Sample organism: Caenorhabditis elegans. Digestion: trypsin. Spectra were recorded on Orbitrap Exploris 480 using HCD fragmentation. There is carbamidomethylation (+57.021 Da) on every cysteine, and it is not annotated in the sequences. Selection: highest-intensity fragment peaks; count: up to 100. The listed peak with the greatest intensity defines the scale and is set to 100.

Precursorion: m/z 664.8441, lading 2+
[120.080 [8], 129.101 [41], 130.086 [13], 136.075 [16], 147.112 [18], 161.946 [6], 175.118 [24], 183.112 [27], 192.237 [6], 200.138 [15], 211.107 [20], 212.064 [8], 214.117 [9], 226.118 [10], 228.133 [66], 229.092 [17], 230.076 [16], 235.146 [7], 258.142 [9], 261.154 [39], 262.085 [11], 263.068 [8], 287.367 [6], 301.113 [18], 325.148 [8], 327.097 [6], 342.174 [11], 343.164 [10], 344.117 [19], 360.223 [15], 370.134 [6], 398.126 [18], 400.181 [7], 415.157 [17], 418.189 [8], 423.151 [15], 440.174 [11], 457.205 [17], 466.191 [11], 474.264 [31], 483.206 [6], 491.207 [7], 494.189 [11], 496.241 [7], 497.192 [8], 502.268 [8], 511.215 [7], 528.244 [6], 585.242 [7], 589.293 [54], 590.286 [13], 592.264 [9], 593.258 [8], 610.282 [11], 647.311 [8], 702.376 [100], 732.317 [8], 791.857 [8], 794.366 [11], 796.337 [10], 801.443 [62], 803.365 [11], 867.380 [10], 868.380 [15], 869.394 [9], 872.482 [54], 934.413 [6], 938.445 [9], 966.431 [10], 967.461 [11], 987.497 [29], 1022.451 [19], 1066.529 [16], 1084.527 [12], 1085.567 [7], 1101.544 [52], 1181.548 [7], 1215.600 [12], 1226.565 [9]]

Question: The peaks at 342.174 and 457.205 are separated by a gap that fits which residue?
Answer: The two peaks differ by 115.031; this matches aspartate (D), residue mass 115.027.

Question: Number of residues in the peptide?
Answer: Length: 12 residues.

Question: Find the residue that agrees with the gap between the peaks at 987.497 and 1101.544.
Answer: Between the peaks lies a gap of 114.047, matching asparagine (N), for which the residue mass is 114.043.

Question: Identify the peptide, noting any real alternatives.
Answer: LNNDAVIDNVNK (prob. 0.99)

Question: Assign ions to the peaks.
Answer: 129.101 is y1-H2O; 130.086 is y1-NH3; 147.112 is y1; 200.138 is a2; 211.107 is b2-NH3; 214.117 is internal NV; 228.133 is b2; 229.092 is internal NN; 230.076 is internal ND; 261.154 is y2; 301.113 is internal NDA; 325.148 is b3-NH3; 342.174 is b3; 344.117 is internal NND; 360.223 is y3; 400.181 is internal NDAV; 415.157 is internal NNDA; 440.174 is b4-NH3; 457.205 is b4; 474.264 is y4; 511.215 is b5-NH3; 528.244 is b5; 589.293 is y5; 610.282 is b6-NH3; 702.376 is y6; 801.443 is y7; 872.482 is y8; 987.497 is y9; 1084.527 is y10-NH3; 1101.544 is y10; 1215.600 is y11

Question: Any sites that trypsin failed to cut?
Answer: None were missed.